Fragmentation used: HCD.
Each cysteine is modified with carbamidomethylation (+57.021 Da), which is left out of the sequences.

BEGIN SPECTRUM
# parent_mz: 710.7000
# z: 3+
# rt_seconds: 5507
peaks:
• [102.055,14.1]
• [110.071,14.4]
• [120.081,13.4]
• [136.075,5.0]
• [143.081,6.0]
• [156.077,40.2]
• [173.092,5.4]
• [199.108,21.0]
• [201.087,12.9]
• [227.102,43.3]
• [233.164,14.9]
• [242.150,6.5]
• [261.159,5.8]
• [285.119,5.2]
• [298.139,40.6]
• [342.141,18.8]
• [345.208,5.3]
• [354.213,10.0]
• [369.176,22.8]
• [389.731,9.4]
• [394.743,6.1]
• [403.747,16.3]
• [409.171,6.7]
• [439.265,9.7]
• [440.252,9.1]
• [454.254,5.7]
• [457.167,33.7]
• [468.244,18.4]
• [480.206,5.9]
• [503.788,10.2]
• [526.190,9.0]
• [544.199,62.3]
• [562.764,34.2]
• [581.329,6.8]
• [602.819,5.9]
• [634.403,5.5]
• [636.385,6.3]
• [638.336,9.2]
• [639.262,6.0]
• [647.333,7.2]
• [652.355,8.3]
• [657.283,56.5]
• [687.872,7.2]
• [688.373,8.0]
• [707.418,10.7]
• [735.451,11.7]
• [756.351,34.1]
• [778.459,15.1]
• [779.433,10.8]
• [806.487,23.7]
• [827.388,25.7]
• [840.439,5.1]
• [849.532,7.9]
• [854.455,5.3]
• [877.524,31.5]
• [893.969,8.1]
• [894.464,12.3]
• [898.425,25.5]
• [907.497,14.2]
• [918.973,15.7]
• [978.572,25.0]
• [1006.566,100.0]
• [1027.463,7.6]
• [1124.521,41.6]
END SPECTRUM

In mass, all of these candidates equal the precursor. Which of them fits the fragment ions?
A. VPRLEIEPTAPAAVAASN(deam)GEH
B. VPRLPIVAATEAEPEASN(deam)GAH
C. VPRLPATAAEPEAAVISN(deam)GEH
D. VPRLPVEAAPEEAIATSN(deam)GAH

C

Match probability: 99%
Peak annotations:
156.08  y1
285.12  y2
342.14  y3
457.17  y4
544.20  y5
657.28  y6
756.35  y7
827.39  y8
898.43  y9
1027.46  y10
1124.52  y11
562.76  y11^2+
634.40  b6
735.45  b7
806.49  b8
403.75  b8^2+
877.52  b9
439.27  b9^2+
1006.57  b10
503.79  b10^2+
652.36  b13^2+
687.87  b14^2+
526.19  y5-18
394.74  b8-18^2+
849.53  a9
978.57  a10
143.08  int. AA
173.09  int. AT
199.11  int. EP-28
201.09  int. AE
227.10  int. EP
242.15  int. AAV
298.14  int. AEP
369.18  int. AAEP
468.24  int. PEAAV
581.33  int. PEAAVI
636.39  int. PRLPAT
102.06  imm E
110.07  imm H
688.37  b14^2+ 13C